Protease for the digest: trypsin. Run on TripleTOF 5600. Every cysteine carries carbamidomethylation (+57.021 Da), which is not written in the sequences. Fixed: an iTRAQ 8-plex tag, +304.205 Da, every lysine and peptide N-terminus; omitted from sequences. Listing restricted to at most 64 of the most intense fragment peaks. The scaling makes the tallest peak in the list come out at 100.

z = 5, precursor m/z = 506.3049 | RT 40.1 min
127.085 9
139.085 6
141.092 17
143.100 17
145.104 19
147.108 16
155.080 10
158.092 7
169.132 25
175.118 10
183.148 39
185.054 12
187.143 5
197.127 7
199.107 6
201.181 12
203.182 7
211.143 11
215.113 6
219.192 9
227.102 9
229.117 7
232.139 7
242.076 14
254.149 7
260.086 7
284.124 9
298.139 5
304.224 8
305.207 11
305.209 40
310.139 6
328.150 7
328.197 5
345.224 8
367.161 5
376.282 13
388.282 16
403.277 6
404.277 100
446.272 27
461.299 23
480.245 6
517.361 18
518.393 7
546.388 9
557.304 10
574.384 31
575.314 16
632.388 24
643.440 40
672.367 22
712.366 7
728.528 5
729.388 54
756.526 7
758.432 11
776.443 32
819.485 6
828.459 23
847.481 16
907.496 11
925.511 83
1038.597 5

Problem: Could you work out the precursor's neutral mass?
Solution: 2526.488 Da, found by subtracting 1.00728 from the m/z and multiplying the difference by 5.

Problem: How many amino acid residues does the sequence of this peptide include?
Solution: It contains 19 residues.

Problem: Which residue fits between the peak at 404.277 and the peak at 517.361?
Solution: Difference 113.084, in line with leucine or isoleucine (L/I) (residue mass 113.084).

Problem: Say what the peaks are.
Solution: 175.118: y1 +R; 232.139: y2 +G; 345.224: y3 +L; 446.272: y4 +T; 575.314: y5 +E; 672.367: y6 +P; 729.388: y7 +G; 828.459: y8 +V; 925.511: y9 +P; 1038.597: y10 +I; 404.277: b1 +V; 517.361: b2 +L; 632.388: b3 +D; 776.443: b5 +SG; 847.481: b6 +A; 158.092: y1-NH3; 215.113: y2-NH3; 328.197: y3-NH3; 557.304: y5-H2O; 712.366: y7-NH3; 907.496: y9-H2O; 758.432: b5-H2O; 376.282: a1; 819.485: a6; 127.085: int. GP-CO; 155.080: int. GP; 169.132: int. PV-CO; 183.148: int. PI-CO; 197.127: int. PV; 199.107: int. PE-CO; 211.143: int. PI; 227.102: int. PE; 229.117: int. LD; 242.076: int. DSG-H2O; 254.149: int. PVG; 260.086: int. DSG; 284.124: int. GPE; 310.139: int. PET-H2O; 328.150: int. PET; 480.245: int. PVGPE; 518.393: int. IK-CO; 546.388: int. IK; 643.440: int. PIK; 756.526: int. PIKI

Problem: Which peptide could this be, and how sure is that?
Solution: VLDSGAPIKIPVGPETLGR (very high)

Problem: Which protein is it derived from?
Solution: ATP synthase F(1) complex catalytic subunit beta, mitochondrial (Atp5f1b, P56480), residues 125 to 143.

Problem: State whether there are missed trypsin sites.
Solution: 1, on the C-terminal side of K9.

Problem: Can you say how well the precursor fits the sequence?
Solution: With a calculated m/z of 506.3072, the error comes to -4.5 ppm.

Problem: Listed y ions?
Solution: y1, y2, y3, y4, y5, y6, y7, y8, y9 and y10.